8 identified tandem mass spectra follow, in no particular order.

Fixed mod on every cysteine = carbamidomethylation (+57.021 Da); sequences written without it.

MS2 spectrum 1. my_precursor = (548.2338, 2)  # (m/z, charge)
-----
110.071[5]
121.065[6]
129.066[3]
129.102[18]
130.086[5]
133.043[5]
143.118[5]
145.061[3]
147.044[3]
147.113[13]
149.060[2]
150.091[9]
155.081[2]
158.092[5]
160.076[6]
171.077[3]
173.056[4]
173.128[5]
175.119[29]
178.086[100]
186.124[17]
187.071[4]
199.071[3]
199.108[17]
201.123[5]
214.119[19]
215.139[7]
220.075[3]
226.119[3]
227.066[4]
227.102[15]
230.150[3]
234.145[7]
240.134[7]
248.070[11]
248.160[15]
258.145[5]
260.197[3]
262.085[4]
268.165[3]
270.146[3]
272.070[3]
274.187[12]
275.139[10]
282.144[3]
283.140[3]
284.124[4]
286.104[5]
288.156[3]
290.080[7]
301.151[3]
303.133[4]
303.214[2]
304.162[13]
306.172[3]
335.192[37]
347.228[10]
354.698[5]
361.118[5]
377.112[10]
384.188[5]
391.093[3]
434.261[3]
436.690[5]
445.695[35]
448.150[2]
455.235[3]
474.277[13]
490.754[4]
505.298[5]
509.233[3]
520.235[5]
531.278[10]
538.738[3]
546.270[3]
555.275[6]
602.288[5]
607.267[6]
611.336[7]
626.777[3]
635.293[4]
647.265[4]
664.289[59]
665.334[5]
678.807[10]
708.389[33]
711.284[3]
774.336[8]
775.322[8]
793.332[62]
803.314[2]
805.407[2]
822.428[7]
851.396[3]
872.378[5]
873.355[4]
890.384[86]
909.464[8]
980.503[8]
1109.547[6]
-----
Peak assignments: 175.12 y1 +R; 304.16 y2 +E; 520.24 y4 +SE; 607.27 y5 +S; 664.29 y6 +G; 793.33 y7 +E; 890.38 y8 +P; 445.70 y8++; 303.13 b2 +[+42.0106]-YP; 158.09 y1-NH3; 647.27 y6-NH3; 775.32 y7-H2O; 872.38 y8-H2O; 873.36 y8-NH3; 436.69 y8-H2O++; 178.09 a1; 275.14 a2; 145.06 internal GS; 187.07 internal EG; 199.11 internal PE-CO; 227.10 internal PE; 284.12 internal PEG
Peptide call: [+42.0106]-YPEGSSEER, 99%
Calculated monoisotopic mass: 1094.4516 Da; Error: +1.3 ppm; Bonds covered: 7 of 8

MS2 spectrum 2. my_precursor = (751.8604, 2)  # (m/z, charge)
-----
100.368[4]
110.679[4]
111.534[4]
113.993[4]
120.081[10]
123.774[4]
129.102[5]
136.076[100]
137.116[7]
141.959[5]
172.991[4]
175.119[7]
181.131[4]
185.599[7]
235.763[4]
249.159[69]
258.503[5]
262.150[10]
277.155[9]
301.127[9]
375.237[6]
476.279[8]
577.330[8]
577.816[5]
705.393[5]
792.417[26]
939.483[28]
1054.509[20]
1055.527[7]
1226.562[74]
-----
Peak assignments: 175.12 y1 +R; 262.15 y2 +S; 375.24 y3 +I; 476.28 y4 +T; 577.33 y5 +T; 705.39 y6 +Q; 792.42 y7 +S; 939.48 y8 +F; 1054.51 y9 +D; 1226.56 y11 +GN[+0.9840]; 277.16 b2 +LY; 249.16 a2; 120.08 imm. F; 136.08 imm. Y
Peptide call: LYGN[+0.9840]DFSQTTISR, 99%
Calculated monoisotopic mass: 1501.7049 Da; Error: +0.9 ppm; Bonds covered: 10 of 12

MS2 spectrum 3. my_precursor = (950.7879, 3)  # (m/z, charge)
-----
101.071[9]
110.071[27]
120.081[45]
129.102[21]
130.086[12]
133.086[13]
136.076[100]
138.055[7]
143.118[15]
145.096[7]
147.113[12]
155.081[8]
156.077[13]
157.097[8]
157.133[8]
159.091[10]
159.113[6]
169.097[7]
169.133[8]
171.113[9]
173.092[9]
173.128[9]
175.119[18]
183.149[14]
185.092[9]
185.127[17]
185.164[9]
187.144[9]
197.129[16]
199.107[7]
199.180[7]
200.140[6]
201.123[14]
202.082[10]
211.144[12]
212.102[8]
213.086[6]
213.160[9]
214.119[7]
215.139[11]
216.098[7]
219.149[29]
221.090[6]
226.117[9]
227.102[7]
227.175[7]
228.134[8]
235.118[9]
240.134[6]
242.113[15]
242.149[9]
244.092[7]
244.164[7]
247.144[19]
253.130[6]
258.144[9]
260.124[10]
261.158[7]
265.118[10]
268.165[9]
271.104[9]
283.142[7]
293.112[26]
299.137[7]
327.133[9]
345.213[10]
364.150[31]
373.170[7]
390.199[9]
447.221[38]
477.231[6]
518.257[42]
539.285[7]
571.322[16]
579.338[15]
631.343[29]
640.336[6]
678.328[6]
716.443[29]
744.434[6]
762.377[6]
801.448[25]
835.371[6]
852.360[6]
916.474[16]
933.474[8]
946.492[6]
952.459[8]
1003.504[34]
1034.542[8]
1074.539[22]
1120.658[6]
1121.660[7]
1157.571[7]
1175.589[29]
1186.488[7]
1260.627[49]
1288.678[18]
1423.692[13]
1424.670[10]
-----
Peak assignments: 147.11 y1 +K; 390.20 y3 +NE; 447.22 y4 +G; 518.26 y5 +A; 631.34 y6 +L; 744.43 y7 +L; 801.45 y8 +G; 916.47 y9 +D; 1003.50 y10 +S; 1074.54 y11 +A; 1175.59 y12 +T; 1288.68 y13 +L; 1186.49 b13; 129.10 y1-H2O; 130.09 y1-NH3; 258.14 y2-H2O; 373.17 y3-NH3; 1157.57 y12-H2O; 261.16 a2; 214.12 internal GGV; 216.10 internal SGA; 242.11 internal TAS-H2O; 242.15 internal LAG; 260.12 internal TAS; 120.08 imm. F; 136.08 imm. Y
Peptide call: [+42.0106]-FVSSSSSGAYGGGYGGVLTASDGLLAGNEK, 90%
Calculated monoisotopic mass: 2849.3355 Da; Error: +2.2 ppm; Bonds covered: 13 of 29; Taxon: Homo sapiens

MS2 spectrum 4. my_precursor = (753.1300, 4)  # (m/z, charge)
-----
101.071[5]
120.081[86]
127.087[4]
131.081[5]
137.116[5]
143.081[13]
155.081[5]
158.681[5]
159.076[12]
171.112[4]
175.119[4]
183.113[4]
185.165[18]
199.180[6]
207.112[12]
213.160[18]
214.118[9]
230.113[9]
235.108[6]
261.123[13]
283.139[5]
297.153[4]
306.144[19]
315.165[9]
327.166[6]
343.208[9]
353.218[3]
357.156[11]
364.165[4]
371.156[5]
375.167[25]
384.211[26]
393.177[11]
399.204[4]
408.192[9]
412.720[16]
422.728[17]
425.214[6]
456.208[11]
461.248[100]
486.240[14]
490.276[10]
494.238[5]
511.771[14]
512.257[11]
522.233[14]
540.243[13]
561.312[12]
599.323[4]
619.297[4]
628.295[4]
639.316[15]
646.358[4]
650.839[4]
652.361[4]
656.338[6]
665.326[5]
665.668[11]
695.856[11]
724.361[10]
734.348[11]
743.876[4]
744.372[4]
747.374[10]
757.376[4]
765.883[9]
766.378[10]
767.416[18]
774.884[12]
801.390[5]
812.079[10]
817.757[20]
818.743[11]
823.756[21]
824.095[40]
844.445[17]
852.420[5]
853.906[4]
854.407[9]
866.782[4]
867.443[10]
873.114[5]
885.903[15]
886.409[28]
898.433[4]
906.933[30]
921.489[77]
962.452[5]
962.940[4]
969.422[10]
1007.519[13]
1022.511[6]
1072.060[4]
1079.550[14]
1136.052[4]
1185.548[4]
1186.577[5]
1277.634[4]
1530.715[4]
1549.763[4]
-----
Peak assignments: 175.12 y1 +R; 399.20 y3 +HS; 486.24 y4 +S; 599.32 y5 +L; 767.42 y7 +PA; 384.21 y7++; 412.72 y8++ +G; 921.49 y9 +P; 461.25 y9++; 511.77 y10++ +T; 1079.55 y11 +G; 1007.52 y19++; 1072.06 y20++ +E; 823.76 y23+++ +PTQ; 159.08 b2 +TG; 306.14 b3 +F; 393.18 b4 +S; 540.24 b5 +F; 235.11 y4-NH3++; 327.17 y6-NH3++; 375.17 b4-H2O; 522.23 b5-H2O; 131.08 a2; 127.09 internal PG-CO; 155.08 internal PG; 171.11 internal LG; 230.11 internal TQ; 425.21 internal LSHS; 456.21 internal PTQE; 101.07 imm. Q; 120.08 imm. F; 824.10 y23+++ M+1
Peptide call: TGFSFPTQEPRPQTQNLGTPGPALSHSR selected as M+1, 90%
Calculated monoisotopic mass: 3007.4900 Da; Bonds covered: 15 of 27; Taxon: Homo sapiens

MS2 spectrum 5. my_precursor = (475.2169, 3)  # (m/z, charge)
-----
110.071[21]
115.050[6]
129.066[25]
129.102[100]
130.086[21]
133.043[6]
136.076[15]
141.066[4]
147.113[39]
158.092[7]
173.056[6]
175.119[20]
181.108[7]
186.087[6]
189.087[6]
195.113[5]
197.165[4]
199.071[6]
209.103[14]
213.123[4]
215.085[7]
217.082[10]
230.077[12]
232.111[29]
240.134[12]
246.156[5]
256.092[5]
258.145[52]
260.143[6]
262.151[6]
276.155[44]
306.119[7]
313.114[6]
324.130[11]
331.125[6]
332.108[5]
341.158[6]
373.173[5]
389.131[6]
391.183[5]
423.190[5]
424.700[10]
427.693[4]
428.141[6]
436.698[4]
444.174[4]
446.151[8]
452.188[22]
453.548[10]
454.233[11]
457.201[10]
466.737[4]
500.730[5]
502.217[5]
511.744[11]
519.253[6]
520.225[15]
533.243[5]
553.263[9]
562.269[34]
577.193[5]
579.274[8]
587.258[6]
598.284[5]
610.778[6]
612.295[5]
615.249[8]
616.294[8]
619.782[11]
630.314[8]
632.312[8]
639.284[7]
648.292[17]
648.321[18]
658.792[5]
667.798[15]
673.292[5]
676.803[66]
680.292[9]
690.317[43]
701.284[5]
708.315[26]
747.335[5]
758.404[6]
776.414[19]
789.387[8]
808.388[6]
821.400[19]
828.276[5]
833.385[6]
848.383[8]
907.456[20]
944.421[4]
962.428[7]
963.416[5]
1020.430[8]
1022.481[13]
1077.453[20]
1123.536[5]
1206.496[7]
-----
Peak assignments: 147.11 y1 +K; 276.16 y2 +E; 391.18 y3 +D; 520.23 y4 +E; 648.32 y5 +K; 776.41 y6 +K; 907.46 y7 +M; 454.23 y7++; 1022.48 y8 +D; 511.74 y8++; 1123.54 y9 +T; 562.27 y9++; 619.78 y10++ +N[+0.9840]; 648.29 y11++ +G; 676.80 y12++ +G; 129.07 b2 +AG; 186.09 b3 +G; 129.10 y1-H2O; 130.09 y1-NH3; 258.15 y2-H2O; 373.17 y3-H2O; 502.22 y4-H2O; 630.31 y5-H2O; 758.40 y6-H2O; 553.26 y9-H2O++; 610.78 y10-H2O++; 639.28 y11-H2O++; 667.80 y12-H2O++; 158.09 a3; 115.05 internal GG; 173.06 internal GN[+0.9840]; 189.09 internal N[+0.9840]T-CO; 199.07 internal N[+0.9840]T-H2O; 217.08 internal N[+0.9840]T; 230.08 internal GGN[+0.9840]; 260.14 internal MK; 331.13 internal GGN[+0.9840]T; 332.11 internal N[+0.9840]TD; 389.13 internal GN[+0.9840]TD
Peptide call: AGGN[+0.9840]TDMKKEDEK, 99%
Calculated monoisotopic mass: 1422.6297 Da; Error: -0.6 ppm; Bonds covered: 12 of 12; Taxon: Homo sapiens

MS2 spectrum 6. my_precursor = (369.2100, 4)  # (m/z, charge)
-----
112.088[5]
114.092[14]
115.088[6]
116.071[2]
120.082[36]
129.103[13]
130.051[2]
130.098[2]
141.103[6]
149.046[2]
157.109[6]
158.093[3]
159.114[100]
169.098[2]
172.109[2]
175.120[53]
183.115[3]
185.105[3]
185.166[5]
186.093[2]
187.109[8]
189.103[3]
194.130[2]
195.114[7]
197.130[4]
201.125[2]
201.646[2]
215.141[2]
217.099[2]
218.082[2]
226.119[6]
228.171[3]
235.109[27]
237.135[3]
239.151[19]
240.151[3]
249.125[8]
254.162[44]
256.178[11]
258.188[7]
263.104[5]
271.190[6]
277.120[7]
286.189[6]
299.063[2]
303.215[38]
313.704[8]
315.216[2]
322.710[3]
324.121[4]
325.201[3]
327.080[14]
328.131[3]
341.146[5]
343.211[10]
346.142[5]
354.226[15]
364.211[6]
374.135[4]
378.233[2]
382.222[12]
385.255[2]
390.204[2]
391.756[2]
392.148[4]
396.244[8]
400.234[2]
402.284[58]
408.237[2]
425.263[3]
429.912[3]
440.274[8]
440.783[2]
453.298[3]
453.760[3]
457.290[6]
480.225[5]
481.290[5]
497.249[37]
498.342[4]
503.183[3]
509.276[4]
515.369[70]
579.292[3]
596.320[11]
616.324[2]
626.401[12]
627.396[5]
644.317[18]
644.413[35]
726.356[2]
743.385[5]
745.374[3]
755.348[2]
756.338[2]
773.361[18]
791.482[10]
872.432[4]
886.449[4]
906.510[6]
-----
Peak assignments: 175.12 y1 +R; 303.22 y2 +K; 402.28 y3 +V; 201.65 y3++; 515.37 y4 +L; 258.19 y4++; 644.41 y5 +E; 322.71 y5++; 791.48 y6 +F; 396.24 y6++; 906.51 y7 +N[+0.9840]; 453.76 y7++; 429.91 y10+++ +RPQ; 187.11 b2 +SV; 343.21 b3 +R; 172.11 b3++; 157.11 y1-H2O; 158.09 y1-NH3; 286.19 y2-NH3; 385.26 y3-NH3; 498.34 y4-NH3; 626.40 y5-H2O; 313.70 y5-H2O++; 509.28 y8-NH3++; 169.10 b2-H2O; 325.20 b3-H2O; 159.11 a2; 315.22 a3; 226.12 internal PQ; 228.17 internal VK; 235.11 internal N[+0.9840]F-CO; 249.13 internal FE-CO; 254.16 internal RP; 256.18 internal VR; 263.10 internal N[+0.9840]F; 277.12 internal FE; 341.15 internal PQN[+0.9840]; 374.14 internal N[+0.9840]FE-H2O; 382.22 internal RPQ; 390.20 internal FEL; 392.15 internal N[+0.9840]FE; 481.29 internal VRPQ; 497.25 internal RPQN[+0.9840]; 112.09 imm. R-NH3; 120.08 imm. F
Peptide call: SVRPQN[+0.9840]FELVKR, 98%
Calculated monoisotopic mass: 1472.8100 Da; Error: +0.6 ppm; Bonds covered: 9 of 11; Taxon: Homo sapiens

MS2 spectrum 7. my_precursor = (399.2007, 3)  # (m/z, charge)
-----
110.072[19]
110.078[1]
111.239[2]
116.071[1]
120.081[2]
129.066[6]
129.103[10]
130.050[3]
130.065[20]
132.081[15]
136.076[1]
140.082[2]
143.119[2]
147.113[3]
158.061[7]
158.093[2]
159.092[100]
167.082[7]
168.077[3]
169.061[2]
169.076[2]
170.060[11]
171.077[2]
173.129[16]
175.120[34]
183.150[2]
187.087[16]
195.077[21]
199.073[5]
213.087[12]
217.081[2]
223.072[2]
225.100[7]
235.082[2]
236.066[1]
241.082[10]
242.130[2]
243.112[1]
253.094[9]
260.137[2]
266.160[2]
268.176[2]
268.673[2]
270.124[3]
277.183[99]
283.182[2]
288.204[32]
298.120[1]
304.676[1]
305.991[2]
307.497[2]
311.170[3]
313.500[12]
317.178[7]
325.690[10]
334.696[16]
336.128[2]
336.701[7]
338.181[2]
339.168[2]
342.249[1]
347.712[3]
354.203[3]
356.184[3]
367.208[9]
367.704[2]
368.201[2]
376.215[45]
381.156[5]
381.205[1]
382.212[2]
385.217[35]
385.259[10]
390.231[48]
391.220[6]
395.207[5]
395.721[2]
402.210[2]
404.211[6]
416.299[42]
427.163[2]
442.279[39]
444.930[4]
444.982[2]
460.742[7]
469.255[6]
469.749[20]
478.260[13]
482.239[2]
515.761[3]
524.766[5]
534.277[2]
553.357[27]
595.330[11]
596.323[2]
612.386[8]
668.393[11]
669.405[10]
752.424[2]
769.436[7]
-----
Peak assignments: 175.12 y1 +R; 288.20 y2 +L; 416.30 y3 +K; 553.36 y4 +H; 277.18 y4++; 334.70 y5++ +D; 769.44 y6 +T; 385.22 y6++; 478.26 y7++ +W; 241.08 b2 +[-17.0265]-QE; 427.16 b3 +W; 158.09 y1-NH3; 268.67 y4-NH3++; 325.69 y5-H2O++; 376.22 y6-H2O++; 469.26 y7-H2O++; 469.75 y7-NH3++; 223.07 b2-H2O; 213.09 a2; 199.07 internal TD-H2O; 217.08 internal TD; 225.10 internal DH-CO; 253.09 internal DH; 266.16 internal HK; 482.24 internal TDHK; 110.07 imm. H; 159.09 imm. W
Peptide call: [-17.0265]-QEWTDHKLR, 99%
Calculated monoisotopic mass: 1194.5782 Da; Error: +1.8 ppm; Bonds covered: 7 of 8; Taxon: Homo sapiens

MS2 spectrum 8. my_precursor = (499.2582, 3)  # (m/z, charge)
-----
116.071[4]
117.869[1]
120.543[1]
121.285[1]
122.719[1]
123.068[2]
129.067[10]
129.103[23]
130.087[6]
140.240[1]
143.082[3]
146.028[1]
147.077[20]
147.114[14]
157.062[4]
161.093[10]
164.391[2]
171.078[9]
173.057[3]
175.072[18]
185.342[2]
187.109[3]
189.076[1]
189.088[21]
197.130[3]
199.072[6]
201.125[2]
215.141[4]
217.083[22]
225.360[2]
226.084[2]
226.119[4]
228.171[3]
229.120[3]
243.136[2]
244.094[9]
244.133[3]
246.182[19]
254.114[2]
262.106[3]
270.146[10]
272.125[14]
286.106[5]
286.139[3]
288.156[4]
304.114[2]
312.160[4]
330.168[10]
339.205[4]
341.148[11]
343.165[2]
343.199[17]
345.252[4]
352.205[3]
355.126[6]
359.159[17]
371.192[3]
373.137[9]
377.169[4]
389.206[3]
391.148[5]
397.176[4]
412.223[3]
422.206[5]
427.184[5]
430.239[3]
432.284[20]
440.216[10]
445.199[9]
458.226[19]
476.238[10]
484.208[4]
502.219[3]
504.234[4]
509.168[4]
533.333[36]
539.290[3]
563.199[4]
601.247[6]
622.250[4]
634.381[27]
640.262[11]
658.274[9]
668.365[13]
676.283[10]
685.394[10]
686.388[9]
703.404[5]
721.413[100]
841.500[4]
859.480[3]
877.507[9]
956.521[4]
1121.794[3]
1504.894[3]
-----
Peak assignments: 147.11 y1 +K; 246.18 y2 +V; 345.25 y3 +V; 432.28 y4 +S; 533.33 y5 +T; 634.38 y6 +T; 721.41 y7 +S; 877.51 y9 +GV; 412.22 y12+++ +ELN[+0.9840]; 175.07 b2 +SS; 262.11 b3 +S; 391.15 b4 +E; 504.23 b5 +L; 676.28 b7 +N[+0.9840]G; 129.10 y1-H2O; 130.09 y1-NH3; 228.17 y2-H2O; 703.40 y7-H2O; 352.21 y7-H2O++; 157.06 b2-H2O; 244.09 b3-H2O; 373.14 b4-H2O; 601.25 b6-H2O; 658.27 b7-H2O; 147.08 a2; 476.24 a5; 161.09 internal ST-CO; 171.08 internal ST-H2O; 173.06 internal N[+0.9840]G; 187.11 internal VS; 189.09 internal ST; 199.07 internal SE-H2O; 201.13 internal LN[+0.9840]-CO; 215.14 internal EL-CO; 217.08 internal SE; 229.12 internal LN[+0.9840]; 243.14 internal EL; 270.15 internal VST-H2O; 272.13 internal N[+0.9840]GV; 286.11 internal SSE-H2O; 286.14 internal LN[+0.9840]G; 288.16 internal VST; 304.11 internal SSE; 312.16 internal SEL-H2O; 330.17 internal SEL; 359.16 internal N[+0.9840]GVS; 377.17 internal STTS; 389.21 internal VSTT; 445.20 internal SELN[+0.9840]
Peptide call: SSSELN[+0.9840]GVSTTSVVK, 99%
Calculated monoisotopic mass: 1494.7413 Da; Error: +7.6 ppm; Bonds covered: 13 of 14; Taxon: Homo sapiens

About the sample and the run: Source species: Homo sapiens. Proteolysis was carried out with trypsin. The fragmentation method was HCD.